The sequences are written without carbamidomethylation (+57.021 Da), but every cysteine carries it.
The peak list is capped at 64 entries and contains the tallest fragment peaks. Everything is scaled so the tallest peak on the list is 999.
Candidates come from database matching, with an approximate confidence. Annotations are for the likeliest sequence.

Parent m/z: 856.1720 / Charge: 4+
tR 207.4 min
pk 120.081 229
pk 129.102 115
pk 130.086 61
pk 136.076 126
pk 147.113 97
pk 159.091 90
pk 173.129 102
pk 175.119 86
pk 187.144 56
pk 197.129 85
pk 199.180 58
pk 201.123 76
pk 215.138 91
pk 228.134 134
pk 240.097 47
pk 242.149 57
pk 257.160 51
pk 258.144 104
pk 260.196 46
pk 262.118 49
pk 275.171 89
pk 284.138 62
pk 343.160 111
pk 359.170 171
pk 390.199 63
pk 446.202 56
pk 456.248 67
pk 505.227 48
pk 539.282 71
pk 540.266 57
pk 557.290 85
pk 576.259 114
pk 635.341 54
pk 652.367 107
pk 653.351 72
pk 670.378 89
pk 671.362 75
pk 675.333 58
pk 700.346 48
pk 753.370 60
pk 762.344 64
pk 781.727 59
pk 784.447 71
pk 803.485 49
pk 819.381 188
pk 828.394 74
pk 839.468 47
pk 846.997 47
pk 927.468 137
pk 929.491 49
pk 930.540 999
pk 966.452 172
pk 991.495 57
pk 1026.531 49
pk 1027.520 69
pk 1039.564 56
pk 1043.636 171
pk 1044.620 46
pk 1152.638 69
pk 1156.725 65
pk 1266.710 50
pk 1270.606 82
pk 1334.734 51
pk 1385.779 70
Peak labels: 147.11 = y1 +K, 275.17 = y2 +Q, 390.20 = y3 +D, 505.23 = y4 +D, 576.26 = y5 +A, 675.33 = y6 +V, 819.38 = y8 +GS, 966.45 = y9 +F, 540.27 = y10++ +L, 991.50 = y17++, 228.13 = b2 +[Carbamyl]-AI, 828.39 = b8, 927.47 = b9 +V, 1026.53 = b10 +V, 1270.61 = b12 +ED, 781.73 = b21+++, 129.10 = y1-H2O, 130.09 = y1-NH3, 257.16 = y2-H2O, 258.14 = y2-NH3, 120.08 = Imm-F, 159.09 = Imm-W
Call: [Carbamyl]-AIFTGHSAVVEDVAWHLLHESLFGSVADDQK (secure)
Modifications: carbamylation on the N-terminus
Precursor error: -4.4 ppm
Matched intensity: 35%
Source protein: Histone-binding protein RBBP7 (RBBP7, Q16576)
Position in protein: 220-250
Measured neutral mass: 3420.659 Da
Residues whose order the peaks leave open: A1-I2, F3-A8, E11-D12, V13-A14, W15-S21, G24-S25
Looks chimeric with: ITLNDLIPAFQNLLK, 2+, precursor 857.00. Ions: 215.14 = b2, 260.20 = y2, 557.29 = b5, 670.38 = b6, 930.54 = y8, 1385.78 = y12

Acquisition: This sample is of Homo sapiens origin. Recorded for this sample: run type: fraction series; strain: HEK293; material: cells; dose: 250 µg peptide; fraction: 04. Enzyme used for proteolysis: trypsin. Note that fragmentation was by HCD.